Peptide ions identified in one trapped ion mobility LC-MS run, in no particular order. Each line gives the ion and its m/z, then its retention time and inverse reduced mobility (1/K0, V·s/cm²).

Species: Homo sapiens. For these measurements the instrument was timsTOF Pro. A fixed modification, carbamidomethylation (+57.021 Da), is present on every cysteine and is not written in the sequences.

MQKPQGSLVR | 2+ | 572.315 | 21.0 min | 0.906
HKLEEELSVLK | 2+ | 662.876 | 41.1 min | 0.991
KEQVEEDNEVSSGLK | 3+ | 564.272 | 27.4 min | 0.837
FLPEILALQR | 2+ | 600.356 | 78.4 min | 0.932
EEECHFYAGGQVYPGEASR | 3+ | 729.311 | 43.2 min | 0.942
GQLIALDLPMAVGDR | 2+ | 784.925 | 85.9 min | 1.062
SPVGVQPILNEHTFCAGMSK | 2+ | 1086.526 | 61.1 min | 1.213
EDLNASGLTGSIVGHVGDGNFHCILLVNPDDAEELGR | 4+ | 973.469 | 90.3 min | 1.017
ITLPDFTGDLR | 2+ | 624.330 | 75.7 min | 0.942
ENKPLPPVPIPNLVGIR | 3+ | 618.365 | 78.8 min | 0.820
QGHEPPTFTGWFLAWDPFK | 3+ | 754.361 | 105.3 min | 0.890
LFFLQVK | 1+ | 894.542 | 69.7 min | 1.159
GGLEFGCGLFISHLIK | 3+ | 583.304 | 86.5 min | 0.822
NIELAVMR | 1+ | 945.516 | 50.5 min | 1.257
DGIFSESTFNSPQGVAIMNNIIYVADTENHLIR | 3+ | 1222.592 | 107.2 min | 1.138
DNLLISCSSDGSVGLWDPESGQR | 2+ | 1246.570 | 81.2 min | 1.314
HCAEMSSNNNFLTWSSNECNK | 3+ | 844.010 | 51.0 min | 0.957
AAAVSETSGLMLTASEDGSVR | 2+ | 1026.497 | 59.9 min | 1.195
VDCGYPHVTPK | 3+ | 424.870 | 27.3 min | 0.785
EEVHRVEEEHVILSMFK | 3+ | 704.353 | 56.1 min | 0.941
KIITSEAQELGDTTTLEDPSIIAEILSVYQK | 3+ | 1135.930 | 104.1 min | 1.141
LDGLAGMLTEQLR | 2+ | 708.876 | 80.2 min | 1.012
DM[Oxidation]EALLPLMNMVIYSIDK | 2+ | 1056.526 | 112.4 min | 1.212
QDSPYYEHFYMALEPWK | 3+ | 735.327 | 82.5 min | 0.925
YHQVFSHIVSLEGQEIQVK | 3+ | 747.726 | 58.8 min | 1.022
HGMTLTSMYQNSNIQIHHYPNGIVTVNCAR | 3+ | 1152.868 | 62.1 min | 1.230
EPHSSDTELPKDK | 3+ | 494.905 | 16.0 min | 0.793
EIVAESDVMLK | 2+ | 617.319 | 52.3 min | 0.948
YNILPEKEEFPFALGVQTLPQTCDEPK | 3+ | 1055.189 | 88.3 min | 1.097
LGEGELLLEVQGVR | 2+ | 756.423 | 74.3 min | 1.032
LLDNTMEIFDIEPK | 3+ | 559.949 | 78.2 min | 0.822
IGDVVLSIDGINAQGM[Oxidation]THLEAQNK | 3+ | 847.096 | 66.5 min | 1.092
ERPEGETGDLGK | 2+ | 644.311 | 17.8 min | 0.929
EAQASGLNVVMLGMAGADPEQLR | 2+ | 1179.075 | 86.8 min | 1.282
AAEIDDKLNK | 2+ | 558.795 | 21.8 min | 0.905
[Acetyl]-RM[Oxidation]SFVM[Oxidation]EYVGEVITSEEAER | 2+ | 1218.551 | 74.2 min | 1.299
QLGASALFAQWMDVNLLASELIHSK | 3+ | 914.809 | 109.7 min | 1.119
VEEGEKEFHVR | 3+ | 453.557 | 22.5 min | 0.781
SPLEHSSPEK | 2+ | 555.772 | 12.9 min | 0.869
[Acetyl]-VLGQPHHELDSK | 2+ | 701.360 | 47.8 min | 0.969
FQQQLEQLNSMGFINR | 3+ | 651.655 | 71.0 min | 0.945
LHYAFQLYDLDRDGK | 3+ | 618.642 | 58.4 min | 0.897
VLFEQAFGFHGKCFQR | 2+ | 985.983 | 101.6 min | 1.180
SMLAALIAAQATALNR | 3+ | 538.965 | 89.9 min | 0.837
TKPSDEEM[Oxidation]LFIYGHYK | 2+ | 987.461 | 48.0 min | 1.159
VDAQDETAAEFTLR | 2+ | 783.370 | 53.8 min | 1.030
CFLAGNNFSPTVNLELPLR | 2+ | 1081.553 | 92.8 min | 1.216
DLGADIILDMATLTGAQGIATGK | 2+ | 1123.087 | 109.2 min | 1.253
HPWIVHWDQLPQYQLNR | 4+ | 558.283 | 68.9 min | 0.867
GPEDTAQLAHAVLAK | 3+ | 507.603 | 50.7 min | 0.812
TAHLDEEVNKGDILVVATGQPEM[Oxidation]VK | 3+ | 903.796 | 56.7 min | 1.146
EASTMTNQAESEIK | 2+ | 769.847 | 34.8 min | 1.010
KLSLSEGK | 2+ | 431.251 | 13.4 min | 0.808
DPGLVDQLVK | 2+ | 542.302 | 60.0 min | 0.859
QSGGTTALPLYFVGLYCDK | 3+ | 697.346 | 93.3 min | 0.966
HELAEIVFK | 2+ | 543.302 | 48.8 min | 0.890
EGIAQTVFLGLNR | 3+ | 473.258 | 73.9 min | 0.777
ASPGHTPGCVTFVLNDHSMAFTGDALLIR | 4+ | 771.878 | 82.1 min | 1.040
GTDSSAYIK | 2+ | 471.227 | 21.2 min | 0.807
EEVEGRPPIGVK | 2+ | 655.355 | 31.1 min | 0.948
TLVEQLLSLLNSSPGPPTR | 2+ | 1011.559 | 108.5 min | 1.194
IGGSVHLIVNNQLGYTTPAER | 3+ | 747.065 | 57.8 min | 0.908